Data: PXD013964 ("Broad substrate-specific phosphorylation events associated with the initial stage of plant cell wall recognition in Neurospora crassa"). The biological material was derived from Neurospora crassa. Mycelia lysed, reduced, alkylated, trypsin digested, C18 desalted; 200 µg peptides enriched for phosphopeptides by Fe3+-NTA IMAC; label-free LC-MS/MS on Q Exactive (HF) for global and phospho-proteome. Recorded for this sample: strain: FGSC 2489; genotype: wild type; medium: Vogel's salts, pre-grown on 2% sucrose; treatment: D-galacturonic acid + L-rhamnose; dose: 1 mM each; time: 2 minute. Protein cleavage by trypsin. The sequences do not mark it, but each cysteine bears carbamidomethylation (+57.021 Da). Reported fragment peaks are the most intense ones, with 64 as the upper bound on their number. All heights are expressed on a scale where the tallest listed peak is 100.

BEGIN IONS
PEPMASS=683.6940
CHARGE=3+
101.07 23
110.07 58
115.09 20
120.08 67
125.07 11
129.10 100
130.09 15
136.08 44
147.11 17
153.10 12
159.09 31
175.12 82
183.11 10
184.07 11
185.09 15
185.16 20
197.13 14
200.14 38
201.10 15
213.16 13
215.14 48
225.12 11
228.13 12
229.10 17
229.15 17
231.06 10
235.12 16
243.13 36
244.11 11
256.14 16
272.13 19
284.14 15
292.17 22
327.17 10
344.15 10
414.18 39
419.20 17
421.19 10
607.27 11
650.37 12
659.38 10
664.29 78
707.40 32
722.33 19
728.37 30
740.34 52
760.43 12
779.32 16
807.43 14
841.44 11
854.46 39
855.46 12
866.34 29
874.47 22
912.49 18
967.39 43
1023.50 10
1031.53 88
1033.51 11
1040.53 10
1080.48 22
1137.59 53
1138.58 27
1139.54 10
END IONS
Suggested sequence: KAQQSANLAPWFGPHLQR
ID confidence: 99%
Molecular formula: C93H141N29O24
Matched intensity: 31%
Bonds covered: 8 of 17
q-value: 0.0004
Protein: Translocation protein (NCU02681, Q7SH48)
Neutral mass: 2048.060 Da
Residues the ladder does not order: K1-A2, Q3-N7, L8-A9, P14-Q17
Marked peaks: 175.12 -> y(1)+, 120.08 -> immonium F, 110.07 -> immonium H, 1137.59 -> y(9)+, 854.46 -> y(7)+, 200.14 -> b(2)+, 707.40 -> y(6)+, 159.09 -> immonium W, 728.37 -> b(7)+, 101.07 -> immonium Q, 912.49 -> b(9)+, 650.37 -> y(5)+, 1040.53 -> y(8)+, 183.11 -> b(2)-NH3+